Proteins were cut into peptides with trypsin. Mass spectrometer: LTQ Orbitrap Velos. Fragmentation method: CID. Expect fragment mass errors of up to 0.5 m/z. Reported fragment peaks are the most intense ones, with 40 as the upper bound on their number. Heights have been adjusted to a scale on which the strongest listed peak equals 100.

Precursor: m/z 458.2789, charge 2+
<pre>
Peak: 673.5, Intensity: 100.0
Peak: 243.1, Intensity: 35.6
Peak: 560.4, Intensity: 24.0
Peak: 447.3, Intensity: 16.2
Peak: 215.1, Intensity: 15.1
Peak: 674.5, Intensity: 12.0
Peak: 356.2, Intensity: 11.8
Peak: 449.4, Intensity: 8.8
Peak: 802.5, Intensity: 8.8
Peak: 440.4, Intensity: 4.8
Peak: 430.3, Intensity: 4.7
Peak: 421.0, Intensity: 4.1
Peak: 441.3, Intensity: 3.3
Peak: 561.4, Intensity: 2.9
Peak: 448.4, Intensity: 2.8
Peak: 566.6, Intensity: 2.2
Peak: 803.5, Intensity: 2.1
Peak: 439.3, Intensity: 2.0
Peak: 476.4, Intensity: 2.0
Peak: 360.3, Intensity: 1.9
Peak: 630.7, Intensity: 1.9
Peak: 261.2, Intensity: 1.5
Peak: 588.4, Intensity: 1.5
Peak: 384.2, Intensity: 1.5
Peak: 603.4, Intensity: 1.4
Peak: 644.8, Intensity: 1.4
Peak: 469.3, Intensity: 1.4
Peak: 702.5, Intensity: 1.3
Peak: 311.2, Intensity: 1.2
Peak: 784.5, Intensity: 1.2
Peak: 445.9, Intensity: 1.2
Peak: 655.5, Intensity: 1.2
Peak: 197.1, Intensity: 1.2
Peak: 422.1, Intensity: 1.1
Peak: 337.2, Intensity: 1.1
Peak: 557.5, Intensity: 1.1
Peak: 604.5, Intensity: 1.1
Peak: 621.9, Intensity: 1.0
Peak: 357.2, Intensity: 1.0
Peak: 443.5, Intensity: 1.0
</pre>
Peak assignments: 673.5 = y7, 243.1 = b2, 560.4 = y6, 447.3 = y5, 215.1 = a2, 674.5 = y7 M+1, 356.2 = b3, 449.4 = parent-H2O²⁺, 802.5 = y8, 430.3 = y5-NH3, 561.4 = y6 M+1, 448.4 = y5 M+1, 803.5 = y8 M+1, 357.2 = b3 M+1
Assignment: IELISVGGK
Match probability: 0.99
PTMs: none
Formula: C41H74N10O13
Error: -0.5 ppm
Explained intensity: 85%
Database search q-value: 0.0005